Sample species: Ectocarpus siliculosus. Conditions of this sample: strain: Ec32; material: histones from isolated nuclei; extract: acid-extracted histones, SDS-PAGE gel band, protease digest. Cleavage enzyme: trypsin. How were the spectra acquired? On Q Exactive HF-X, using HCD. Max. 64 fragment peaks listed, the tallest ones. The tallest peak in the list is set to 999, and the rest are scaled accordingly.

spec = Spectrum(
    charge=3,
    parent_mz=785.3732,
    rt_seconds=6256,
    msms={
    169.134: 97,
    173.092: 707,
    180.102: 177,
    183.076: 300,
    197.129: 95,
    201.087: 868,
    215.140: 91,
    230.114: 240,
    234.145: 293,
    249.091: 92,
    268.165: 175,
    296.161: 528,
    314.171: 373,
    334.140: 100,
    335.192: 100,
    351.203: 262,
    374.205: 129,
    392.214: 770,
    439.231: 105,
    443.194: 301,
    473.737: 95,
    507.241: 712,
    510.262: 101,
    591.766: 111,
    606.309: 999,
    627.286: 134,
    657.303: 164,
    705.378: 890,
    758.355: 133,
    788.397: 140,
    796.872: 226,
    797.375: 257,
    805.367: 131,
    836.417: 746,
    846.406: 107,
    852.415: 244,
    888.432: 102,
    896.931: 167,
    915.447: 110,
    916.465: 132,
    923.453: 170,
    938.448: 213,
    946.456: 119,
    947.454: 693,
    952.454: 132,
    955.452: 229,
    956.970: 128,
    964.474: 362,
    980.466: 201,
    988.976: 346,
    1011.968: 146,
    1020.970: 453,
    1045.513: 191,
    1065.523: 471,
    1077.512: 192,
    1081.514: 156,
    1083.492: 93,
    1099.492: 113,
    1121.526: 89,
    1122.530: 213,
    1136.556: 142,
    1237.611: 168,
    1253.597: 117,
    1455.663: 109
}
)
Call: EALM[Oxidation]TTVHAM[Oxidation]TATQMVVDGTSK (firm, 99%)
PTMs: oxidation on M4 and oxidation on M10
Molecular formula: C96H164N26O36S3
Monoisotopic mass: 2353.0964 Da
Cleavages seen: 17 of 21
Measured neutral mass: 2353.098 Da
Order not fixed by the main ion series: E1-A2, H8-M10, S21-K22
Interpreted peaks: 234.145 y2, 335.192 y3, 392.214 y4, 507.241 y5, 606.309 y6, 705.378 y7, 836.417 y8, 964.474 y9, 1065.523 y10, 1136.556 y11, 1237.611 y12, 796.872 y15^2, 846.406 y16^2, 896.931 y17^2, 947.454 y18^2, 1020.970 y19^2, 1077.512 y20^2, 201.087 b2, 314.171 b3, 374.205 y4-H2O, 946.456 y9-H2O, 473.737 y9-H2O^2, 938.448 y18-H2O^2, 988.976 y19-CH4SO^2, 1011.968 y19-H2O^2, 1045.513 y20-CH4SO^2, 183.076 b2-H2O, 296.161 b3-H2O, 443.194 b4-H2O, 952.454 b9-H2O, 1099.492 b10-H2O, 173.092 a2, 230.114 int. TQ, 249.091 int. M[Oxidation]T, 439.231 int. TTVH, 797.375 y15^2+i